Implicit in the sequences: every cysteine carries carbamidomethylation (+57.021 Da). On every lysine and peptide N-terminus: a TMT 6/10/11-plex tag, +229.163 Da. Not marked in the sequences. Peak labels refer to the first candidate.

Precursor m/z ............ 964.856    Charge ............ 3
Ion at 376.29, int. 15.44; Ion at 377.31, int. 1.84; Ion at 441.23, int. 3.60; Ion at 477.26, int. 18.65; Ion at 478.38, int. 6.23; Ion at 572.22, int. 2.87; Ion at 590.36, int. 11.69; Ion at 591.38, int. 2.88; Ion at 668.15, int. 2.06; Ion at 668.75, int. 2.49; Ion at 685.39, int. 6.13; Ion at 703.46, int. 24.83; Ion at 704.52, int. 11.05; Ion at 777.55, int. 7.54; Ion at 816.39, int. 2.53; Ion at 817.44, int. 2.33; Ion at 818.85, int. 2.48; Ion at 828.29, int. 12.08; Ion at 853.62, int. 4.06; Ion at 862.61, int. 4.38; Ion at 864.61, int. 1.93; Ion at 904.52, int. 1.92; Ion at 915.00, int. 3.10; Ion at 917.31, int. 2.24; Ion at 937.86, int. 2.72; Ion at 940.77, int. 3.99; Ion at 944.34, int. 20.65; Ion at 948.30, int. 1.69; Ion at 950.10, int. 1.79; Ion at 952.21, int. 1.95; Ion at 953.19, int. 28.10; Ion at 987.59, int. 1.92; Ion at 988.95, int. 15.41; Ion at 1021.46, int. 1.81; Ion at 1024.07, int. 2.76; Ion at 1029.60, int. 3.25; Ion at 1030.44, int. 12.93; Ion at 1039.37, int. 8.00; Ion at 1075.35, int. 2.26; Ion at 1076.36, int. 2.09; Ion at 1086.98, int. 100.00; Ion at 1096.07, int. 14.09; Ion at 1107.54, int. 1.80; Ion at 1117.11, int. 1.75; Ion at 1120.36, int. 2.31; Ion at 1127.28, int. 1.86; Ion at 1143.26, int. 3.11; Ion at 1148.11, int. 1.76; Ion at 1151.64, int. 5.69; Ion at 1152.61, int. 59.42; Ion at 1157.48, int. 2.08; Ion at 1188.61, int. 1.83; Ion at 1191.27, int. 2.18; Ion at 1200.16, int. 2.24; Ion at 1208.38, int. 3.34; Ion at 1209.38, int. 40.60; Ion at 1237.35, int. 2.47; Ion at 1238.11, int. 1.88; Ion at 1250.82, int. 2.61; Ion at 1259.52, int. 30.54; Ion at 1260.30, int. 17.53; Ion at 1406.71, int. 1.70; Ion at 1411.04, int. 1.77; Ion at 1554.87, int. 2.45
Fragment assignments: [(376.29, "y1"), (477.26, "y2"), (590.36, "y3"), (703.46, "y4"), (816.39, "y5"), (1151.64, "y8"), (1024.07, "y16²⁺"), (1075.35, "b7"), (1188.61, "b8"), (1406.71, "b10"), (777.55, "b11²⁺"), (828.29, "b12²⁺"), (953.19, "b14²⁺"), (988.95, "b15²⁺"), (1259.52, "b20²⁺"), (685.39, "y4-H2O"), (818.85, "b12-H2O²⁺"), (1086.98, "b17-H2O²⁺"), (944.34, "b14-H2O²⁺ or b14-NH3²⁺"), (1030.44, "b16-H2O²⁺ or b16-NH3²⁺"), (377.31, "y1 isotope"), (478.38, "y2 isotope"), (591.38, "y3 isotope"), (704.52, "y4 isotope")]
ID: QLM[Oxidation]DNEVLM[Oxidation]AFTSYATIILTK (0.99)
Mods: oxidation on M3 and oxidation on M9 | Elemental formula: C124[13C]8H216N26[15N]2O39S2 | Theoretical neutral mass: 2891.5430 Da | Bonds covered: 14 of 20 | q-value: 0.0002 | Organism: Mus musculus

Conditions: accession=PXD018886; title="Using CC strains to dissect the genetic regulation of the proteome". The sample originates from Mus musculus. Sample conditions: material: liver; strain: Collaborative Cross inbred strains (mixed); mixed: 10 Collaborative Cross mice of both sexes plus pooled reference channel. The digestion used trypsin. Acquisition details: instrument Orbitrap Fusion Lumos, fragmentation CID. Fragment tolerance: 0.5 m/z.